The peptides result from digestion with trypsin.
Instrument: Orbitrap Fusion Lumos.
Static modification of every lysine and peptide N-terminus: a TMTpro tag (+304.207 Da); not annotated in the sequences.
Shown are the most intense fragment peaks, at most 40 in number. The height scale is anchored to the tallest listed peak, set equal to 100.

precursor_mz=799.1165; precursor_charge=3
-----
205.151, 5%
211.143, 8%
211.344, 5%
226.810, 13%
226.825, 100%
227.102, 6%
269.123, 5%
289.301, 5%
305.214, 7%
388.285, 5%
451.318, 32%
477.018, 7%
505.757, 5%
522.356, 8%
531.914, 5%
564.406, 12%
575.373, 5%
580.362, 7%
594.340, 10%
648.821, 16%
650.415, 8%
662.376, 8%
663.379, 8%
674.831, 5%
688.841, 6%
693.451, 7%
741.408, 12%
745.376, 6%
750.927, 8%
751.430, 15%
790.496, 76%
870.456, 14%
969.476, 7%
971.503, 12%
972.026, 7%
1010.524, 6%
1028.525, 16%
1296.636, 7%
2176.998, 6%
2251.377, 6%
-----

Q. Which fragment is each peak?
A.
211.143 → internal PL
227.102 → internal PE
269.123 → internal GPN
305.214 → tag ion
451.318 → y1
564.406 → y2
594.340 → b3
693.451 → y3
741.408 → b4
790.496 → y4
870.456 → b5
971.503 → b6
1010.524 → b7-H2O
1028.525 → b7
1296.636 → b10

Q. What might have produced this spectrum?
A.
  TTSFETGPNGPLVPELK [almost certain]

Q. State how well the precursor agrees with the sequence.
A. -0.6 ppm, based on a calculated m/z of 799.1170.

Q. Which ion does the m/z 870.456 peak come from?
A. m/z 870.456 represents b5, namely the first 5 residues (TTSFE), charge 1+.